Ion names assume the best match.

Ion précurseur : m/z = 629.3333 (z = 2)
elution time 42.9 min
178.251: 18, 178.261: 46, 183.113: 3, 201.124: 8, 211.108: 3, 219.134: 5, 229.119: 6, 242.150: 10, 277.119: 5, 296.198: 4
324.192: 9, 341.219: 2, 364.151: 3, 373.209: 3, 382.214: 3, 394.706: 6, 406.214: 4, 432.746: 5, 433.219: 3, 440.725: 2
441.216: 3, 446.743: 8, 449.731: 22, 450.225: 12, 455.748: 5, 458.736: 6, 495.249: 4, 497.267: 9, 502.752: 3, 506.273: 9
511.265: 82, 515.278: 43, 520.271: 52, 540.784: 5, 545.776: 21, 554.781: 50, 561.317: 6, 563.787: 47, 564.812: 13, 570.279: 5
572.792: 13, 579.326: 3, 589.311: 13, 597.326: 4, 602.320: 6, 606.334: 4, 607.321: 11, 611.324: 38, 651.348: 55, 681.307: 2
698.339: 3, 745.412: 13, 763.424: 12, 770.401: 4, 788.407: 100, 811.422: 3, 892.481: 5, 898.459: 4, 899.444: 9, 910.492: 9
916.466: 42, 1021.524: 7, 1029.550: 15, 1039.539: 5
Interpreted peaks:
m/z 219.134: y_2 +SL
m/z 495.249: y_4 +FE
m/z 651.348: y_5 +R
m/z 788.407: y_6 +H
m/z 394.706: y_6++
m/z 916.466: y_7 +Q
m/z 458.736: y_7++
m/z 1029.550: y_8 +I
m/z 515.278: y_8++
m/z 564.812: y_9++ +V
m/z 229.119: b_2 +EV
m/z 607.321: b_5 +IQH
m/z 763.424: b_6 +R
m/z 382.214: b_6++
m/z 910.492: b_7 +F
m/z 455.748: b_7++
m/z 1039.539: b_8 +E
m/z 520.271: b_8++
m/z 563.787: b_9++ +S
m/z 770.401: y_6-H2O
m/z 898.459: y_7-H2O
m/z 899.444: y_7-NH3
m/z 449.731: y_7-H2O++
m/z 450.225: y_7-NH3++
m/z 506.273: y_8-H2O++
m/z 211.108: b_2-H2O
m/z 324.192: b_3-H2O
m/z 589.311: b_5-H2O
m/z 745.412: b_6-H2O
m/z 373.209: b_6-H2O++
m/z 892.481: b_7-H2O
m/z 446.743: b_7-H2O++
m/z 1021.524: b_8-H2O
m/z 511.265: b_8-H2O++
m/z 554.781: b_9-H2O++
m/z 201.124: a_2
m/z 579.326: a_5
m/z 242.150: internal IQ
m/z 277.119: internal FE
m/z 341.219: internal VIQ
m/z 364.151: internal FES
m/z 433.219: internal RFE
m/z 570.279: internal HRFE
Proposed peptide: EVIQHRFESL
ID confidence: confident, 99%
Molecular formula: C56H88N16O17; Theoretical neutral mass: 1256.6513 Da; Matched intensity: 78%; Bond coverage: 9 of 9; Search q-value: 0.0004; Protein match: Spectrin beta chain, non-erythrocytic 1 (SPTBN1, Q01082); Order taken from the database: none

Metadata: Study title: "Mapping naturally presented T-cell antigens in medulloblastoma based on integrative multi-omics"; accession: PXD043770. The origin of the sample is Homo sapiens. No enzymatic digestion preceded the measurement of these peptides. Fragment spectra were generated by CID and measured on Orbitrap Fusion Lumos.